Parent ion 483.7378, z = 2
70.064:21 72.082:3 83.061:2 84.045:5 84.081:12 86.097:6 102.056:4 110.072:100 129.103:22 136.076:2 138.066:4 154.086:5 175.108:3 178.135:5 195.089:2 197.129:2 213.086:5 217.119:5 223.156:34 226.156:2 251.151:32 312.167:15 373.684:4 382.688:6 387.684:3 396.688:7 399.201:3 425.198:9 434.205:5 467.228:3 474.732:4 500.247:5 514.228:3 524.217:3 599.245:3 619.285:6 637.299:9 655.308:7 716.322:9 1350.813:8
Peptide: HLTDTSHGV (0.99)
PTMs: none
Theoretical neutral mass: 965.4567 Da
Matched intensity: 65%
Backbone bonds with an ion: 6 of 8
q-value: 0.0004
Residues the ladder does not order: H1-L2, T3-D4
Explained peaks:
110.07	immonium H
223.16	a2
251.15	b2
312.17	y3
637.30	b6-H2O
716.32	y7
425.20	b8^2
655.31	b6
396.69	b7^2
86.10	immonium L/I
500.25	y5
474.73	p-H2O^2
467.23	b4
387.68	b7-H2O^2
399.20	y4
72.08	immonium V
175.11	y2
195.09	int(HG)

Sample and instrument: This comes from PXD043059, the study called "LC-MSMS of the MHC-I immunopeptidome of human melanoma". Organism(s): Homo sapiens. The sample: extract: MHC class I immunoprecipitated peptides. Enzyme: none (no digestion step). Tandem mass spectra were obtained on orbitrap.